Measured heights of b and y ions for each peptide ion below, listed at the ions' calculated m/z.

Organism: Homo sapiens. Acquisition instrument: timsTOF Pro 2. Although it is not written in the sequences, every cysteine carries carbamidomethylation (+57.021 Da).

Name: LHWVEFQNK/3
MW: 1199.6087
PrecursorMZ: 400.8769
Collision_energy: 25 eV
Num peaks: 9
251.150 86 b2
261.156 65 y2
389.214 45 y3
437.230 75 b3
536.283 100 y4
536.298 67 b4
544.270 61 y8++
665.325 72 y5
665.341 53 b5

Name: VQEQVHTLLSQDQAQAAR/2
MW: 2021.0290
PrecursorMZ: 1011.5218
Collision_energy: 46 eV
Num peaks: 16
357.177 61 b3
485.235 61 b4
584.304 54 b5
644.347 64 y6
721.363 100 b6
759.374 88 y7
822.410 81 b7
887.433 39 y8
935.495 64 b8
974.465 35 y9
1048.579 44 b9
1087.549 46 y10
1200.633 23 y11
1301.681 27 y12
1438.740 39 y13
1577.792 43 b14

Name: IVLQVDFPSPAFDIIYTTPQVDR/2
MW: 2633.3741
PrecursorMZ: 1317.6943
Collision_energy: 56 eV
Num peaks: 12
290.146 59 y2
326.244 60 b3
454.302 23 b4
553.371 50 b5
614.326 100 y5
668.398 42 b6
715.373 76 y6
815.466 43 b7
816.421 37 y7
979.484 43 y8
1092.568 27 y9
1167.641 68 b11

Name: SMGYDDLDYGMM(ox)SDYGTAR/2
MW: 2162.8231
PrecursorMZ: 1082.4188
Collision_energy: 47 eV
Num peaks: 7
404.225 100 y4
669.218 78 b6
769.348 56 y7
782.303 48 b7
897.329 38 b8
1104.445 27 y10
1267.508 58 y11

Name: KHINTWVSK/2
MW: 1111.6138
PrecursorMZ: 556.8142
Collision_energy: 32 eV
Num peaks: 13
234.145 70 y2
266.161 53 b2
333.213 92 y3
379.245 55 b3
519.293 64 y4
594.336 75 b5
620.340 36 y5
734.383 54 y6
780.415 100 b6
847.467 92 y7
879.484 44 b7
966.516 63 b8
984.526 53 y8

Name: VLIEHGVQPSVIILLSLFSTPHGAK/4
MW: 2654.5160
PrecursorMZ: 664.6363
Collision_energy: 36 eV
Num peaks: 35
275.171 14 y3
412.230 20 y4
422.719 25 y8++
455.286 15 b4
479.261 30 y9++
487.277 18 b9++
509.283 47 y5
522.777 36 y10++
530.793 31 b10++
579.319 26 y11++
580.327 22 b11++
592.345 16 b5
610.331 22 y6
635.861 22 y12++
636.869 35 b12++
649.367 14 b6
692.403 20 y13++
693.411 17 b13++
697.363 46 y7
748.435 29 b7
748.945 18 y14++
749.953 16 b14++
844.431 100 y8
876.494 14 b8
890.522 23 y17++
957.515 12 y9
1032.596 2 y20++
1044.547 36 y10
1060.579 16 b10
1157.631 13 y11
1159.647 13 b11
1270.715 14 y12
1272.731 20 b12
1383.799 11 y13
1385.815 12 b13

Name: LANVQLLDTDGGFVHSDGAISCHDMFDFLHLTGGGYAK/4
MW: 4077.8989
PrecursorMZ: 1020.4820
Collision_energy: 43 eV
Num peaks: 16
299.171 42 b3
398.240 59 b4
452.238 63 y9++
526.298 54 b5
552.278 65 y6
639.382 99 b6
653.325 56 y7
752.466 44 b7
766.409 73 y8
867.493 100 b8
891.936 76 b17++
903.468 25 y9
968.541 59 b9
1120.517 67 y20++
1163.621 19 y11
1556.190 57 y29++

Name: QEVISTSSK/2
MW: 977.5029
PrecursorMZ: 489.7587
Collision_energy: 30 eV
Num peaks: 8
422.225 54 y4
470.261 56 b4
509.257 47 y5
557.293 6 b5
622.341 100 y6
721.409 44 y7
832.405 44 b8
850.452 16 y8

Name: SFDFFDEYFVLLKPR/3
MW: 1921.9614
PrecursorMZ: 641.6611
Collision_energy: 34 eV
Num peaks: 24
235.108 44 b2
272.172 41 y2
350.135 56 b3
400.267 61 y3
497.203 25 b4
513.351 27 y4
518.321 22 y8++
582.842 20 y9++
626.435 86 y5
640.356 82 y10++
644.271 38 b5
713.890 50 y11++
725.503 42 y6
759.298 17 b6
787.424 29 y12++
844.938 100 y13++
872.572 37 y7
888.341 12 b7
1035.635 43 y8
1051.404 21 b8
1164.678 40 y9
1198.473 41 b9
1279.704 19 y10
1426.773 23 y11

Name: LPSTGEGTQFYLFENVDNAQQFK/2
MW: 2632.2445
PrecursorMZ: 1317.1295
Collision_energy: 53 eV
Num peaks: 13
422.240 100 y3
550.298 68 y4
585.288 69 b6
642.309 78 b7
735.378 49 y6
743.357 35 b8
850.405 47 y7
871.416 95 b9
949.474 40 y8
1018.484 62 b10
1063.517 63 y9
1181.547 52 b11
1192.559 48 y10

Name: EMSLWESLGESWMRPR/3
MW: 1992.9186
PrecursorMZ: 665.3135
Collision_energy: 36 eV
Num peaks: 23
261.090 11 b2
348.122 25 b3
416.716 17 y6++
461.206 21 b4
481.237 9 y7++
509.748 43 y8++
559.313 21 y4
566.290 37 y9++
609.806 67 y10++
647.286 19 b5
674.327 100 y11++
745.393 13 y5
767.367 93 y12++
776.328 28 b6
823.909 48 y13++
832.425 17 y6
867.425 88 y14++
910.411 31 b15++
932.945 20 y15++
961.467 10 y7
1018.489 18 y8
1131.573 9 y9
1347.647 15 y11

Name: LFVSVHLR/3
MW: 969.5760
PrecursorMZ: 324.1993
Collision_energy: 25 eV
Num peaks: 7
262.669 46 y4++
306.185 52 y5++
425.262 19 y3
524.330 27 y4
611.362 100 y5
683.388 3 b6
710.431 37 y6